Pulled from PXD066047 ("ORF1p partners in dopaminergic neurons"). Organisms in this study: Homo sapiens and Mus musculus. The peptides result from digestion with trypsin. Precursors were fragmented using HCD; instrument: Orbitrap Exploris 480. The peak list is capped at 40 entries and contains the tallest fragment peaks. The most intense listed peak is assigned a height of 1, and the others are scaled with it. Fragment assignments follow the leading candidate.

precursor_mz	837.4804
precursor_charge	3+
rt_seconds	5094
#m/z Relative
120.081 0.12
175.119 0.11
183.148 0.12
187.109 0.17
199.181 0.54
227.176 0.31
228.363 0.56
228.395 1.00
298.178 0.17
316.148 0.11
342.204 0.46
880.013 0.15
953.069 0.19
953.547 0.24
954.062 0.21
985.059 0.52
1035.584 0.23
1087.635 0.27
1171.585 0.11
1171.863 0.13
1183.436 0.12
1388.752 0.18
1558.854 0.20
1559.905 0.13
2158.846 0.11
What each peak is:
ion	m/z
y1	175.119
y10	1087.635
y13	1388.752
y15	1558.854
y19++	985.059
y20++	1035.584
b2	227.176
b3	342.204
y19-CH4SO++	953.069
a2	199.181
int VTP	298.178
int DVT	316.148
Sequences that fit: {"LLDVTPLSLGIETAGGVM(ox)TPLIKR": 0.90}
Share of listed intensity explained: 51%
Neutral mass: 2509.419 Da
Peptide ends: one end was not made by the enzyme
Order taken from the database: P6-L9, G10-I11, E12-A14, G15-K23